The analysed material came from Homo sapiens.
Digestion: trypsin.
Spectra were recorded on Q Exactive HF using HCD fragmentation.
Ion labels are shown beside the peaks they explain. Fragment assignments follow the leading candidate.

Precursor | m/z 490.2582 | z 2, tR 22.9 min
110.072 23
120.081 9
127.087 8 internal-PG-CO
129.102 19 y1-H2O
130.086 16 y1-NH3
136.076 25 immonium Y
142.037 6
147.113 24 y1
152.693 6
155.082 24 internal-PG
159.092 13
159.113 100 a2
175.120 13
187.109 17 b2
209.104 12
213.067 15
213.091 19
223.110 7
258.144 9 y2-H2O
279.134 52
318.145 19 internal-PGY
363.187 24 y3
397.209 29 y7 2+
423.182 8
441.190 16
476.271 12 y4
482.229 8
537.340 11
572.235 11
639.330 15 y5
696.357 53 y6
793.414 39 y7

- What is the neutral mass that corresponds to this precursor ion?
  It comes to 978.502 Da, via (m/z − 1.00728) × 2.

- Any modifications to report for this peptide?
  No.

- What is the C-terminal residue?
  Lysine, i.e. K.

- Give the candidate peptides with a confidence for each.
  SVPGYLSEK
Confidence: firm, 99%

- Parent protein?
  Ankyrin repeat domain-containing protein 11 (ANKRD11, Q6UB99), residues 929 to 937.